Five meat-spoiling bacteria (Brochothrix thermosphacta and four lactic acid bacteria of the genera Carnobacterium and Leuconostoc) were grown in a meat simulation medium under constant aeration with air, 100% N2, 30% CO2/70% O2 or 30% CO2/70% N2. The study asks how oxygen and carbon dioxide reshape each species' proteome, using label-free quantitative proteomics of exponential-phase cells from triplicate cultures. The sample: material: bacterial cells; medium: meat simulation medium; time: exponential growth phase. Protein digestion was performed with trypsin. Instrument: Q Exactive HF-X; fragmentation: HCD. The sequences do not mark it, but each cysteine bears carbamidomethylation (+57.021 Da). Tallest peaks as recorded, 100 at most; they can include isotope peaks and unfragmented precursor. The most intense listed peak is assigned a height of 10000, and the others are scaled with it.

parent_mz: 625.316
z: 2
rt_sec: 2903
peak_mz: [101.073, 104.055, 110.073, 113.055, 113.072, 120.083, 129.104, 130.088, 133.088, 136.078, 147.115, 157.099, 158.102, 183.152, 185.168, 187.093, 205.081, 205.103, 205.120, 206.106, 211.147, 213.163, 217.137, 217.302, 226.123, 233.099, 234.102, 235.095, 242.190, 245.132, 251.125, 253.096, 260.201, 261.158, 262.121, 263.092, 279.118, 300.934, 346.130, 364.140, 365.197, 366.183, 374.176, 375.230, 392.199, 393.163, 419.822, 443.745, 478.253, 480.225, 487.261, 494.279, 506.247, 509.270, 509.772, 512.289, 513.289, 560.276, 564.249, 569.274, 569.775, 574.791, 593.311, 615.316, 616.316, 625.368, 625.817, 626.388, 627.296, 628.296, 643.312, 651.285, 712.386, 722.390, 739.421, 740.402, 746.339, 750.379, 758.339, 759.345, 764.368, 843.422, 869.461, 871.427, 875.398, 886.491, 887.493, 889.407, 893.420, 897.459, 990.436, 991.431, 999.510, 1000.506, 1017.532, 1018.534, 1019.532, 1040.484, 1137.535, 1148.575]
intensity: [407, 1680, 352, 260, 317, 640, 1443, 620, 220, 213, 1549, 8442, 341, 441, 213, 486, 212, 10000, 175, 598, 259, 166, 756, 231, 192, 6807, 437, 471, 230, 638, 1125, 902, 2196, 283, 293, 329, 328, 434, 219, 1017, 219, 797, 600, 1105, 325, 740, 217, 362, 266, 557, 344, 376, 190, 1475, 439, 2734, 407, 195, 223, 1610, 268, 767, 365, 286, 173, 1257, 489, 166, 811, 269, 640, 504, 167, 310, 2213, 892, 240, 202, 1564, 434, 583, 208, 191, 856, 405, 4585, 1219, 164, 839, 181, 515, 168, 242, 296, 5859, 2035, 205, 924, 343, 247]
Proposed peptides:
  TMMFNIHDLK	very high
Modifications: none
Formula: C55H88N14O15S2
Monoisotopic mass: 1248.5995 Da
Share of listed intensity explained: 65%
Protein: Glycerol kinase (glpK, A0AAW8RBP6)
Position in protein: 189-198
Protein's organism: Carnobacterium divergens
Fragment ions:
mz,ion
104.06,immonium M
110.07,immonium H
120.08,immonium F
129.10,y(1)-H2O
130.09,y(1)-NH3
147.12,y(1)
205.10,a(2)
206.11,a(2)+i
233.10,b(2)
234.10,b(2)+i
235.10,int. MM-CO
242.19,y(2)-H2O
251.13,int. MF-CO
253.10,int. HD
260.20,y(2)
262.12,int. FN
263.09,int. MM
279.12,int. MF
346.13,b(3)-H2O
364.14,b(3)
365.20,int. NIH
366.18,int. IHD
375.23,y(3)
393.16,int. MFN
443.75,y(7)²⁺
480.23,int. NIHD
494.28,y(4)-H2O
506.25,int. MFNI
509.27,y(8)²⁺
509.77,y(8)²⁺+i
512.29,y(4)
513.29,y(4)+i
574.79,y(9)²⁺
722.39,y(6)-NH3
739.42,y(6)
869.46,y(7)-NH3
875.40,b(7)
886.49,y(7)
887.49,y(7)+i
990.44,b(8)
991.43,b(8)+i
1000.51,y(8)-NH3
1017.53,y(8)
1018.53,y(8)+i
1019.53,y(8)+2i
1148.58,y(9)
Probably mixed in: IPFELSGDMNK, charge 2, m/z 625.82; its peaks: b(2) 211.15, y(2) 261.16, y(3) 392.20, b(4) 487.26, y(5) 564.25, y(6) 651.29, y(7) 764.37, y(8) 893.42, y(9) 1040.48, y(10) 1137.54